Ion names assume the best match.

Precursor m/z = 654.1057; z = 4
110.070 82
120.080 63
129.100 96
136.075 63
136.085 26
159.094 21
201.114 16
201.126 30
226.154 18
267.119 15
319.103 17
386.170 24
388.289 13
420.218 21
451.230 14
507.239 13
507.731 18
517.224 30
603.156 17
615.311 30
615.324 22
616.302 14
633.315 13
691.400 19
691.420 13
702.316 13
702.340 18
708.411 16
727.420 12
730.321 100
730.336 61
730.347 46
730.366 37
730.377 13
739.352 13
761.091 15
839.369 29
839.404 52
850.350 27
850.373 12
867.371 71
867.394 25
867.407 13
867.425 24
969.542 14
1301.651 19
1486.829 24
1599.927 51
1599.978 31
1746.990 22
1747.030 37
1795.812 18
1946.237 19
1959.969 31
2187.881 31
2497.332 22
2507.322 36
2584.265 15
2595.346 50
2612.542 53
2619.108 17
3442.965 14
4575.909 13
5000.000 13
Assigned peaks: {"immonium H": 110.07, "immonium F": 120.08, "y2-H2O": 201.13, "b3": 386.17, "b8++": 507.73, "b4": 517.22, "b5": 616.30, "a6": 702.34, "y11++": 708.41, "y6": 727.42, "b6": 730.34, "a7": 839.40, "b7-NH3": 850.37, "b7": 867.39, "y12": 1486.83, "y13": 1599.93, "y14": 1746.99}
Interpretation: DNRMVNHFIAEFKRKHKKDIS
Chance of being right: 90%
Could also be: -
Mods: none | Monoisotopic mass: 2612.3758 Da | Error: +6.8 ppm | From protein: Heat shock cognate 71 kDa protein (HSPA8, P11142) | Protein positions: 234-254 | Taxon: Homo sapiens

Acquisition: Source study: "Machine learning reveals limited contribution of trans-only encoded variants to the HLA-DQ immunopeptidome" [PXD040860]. The biological source of the sample is Homo sapiens. Recorded for this sample: run type: fraction series; strain: IHW09060; material: HLA-homozygous B lymphoblastoid cells; medium: RPMI with 15% fetal bovine serum and sodium pyruvate; extract: HLA-DQ-bound peptides (SPVL3 antibody affinity eluate); fraction: RP-HPLC fraction 22. No enzymatic digestion preceded the measurement of these peptides. The experiment used TripleTOF 5600 as its mass spectrometer.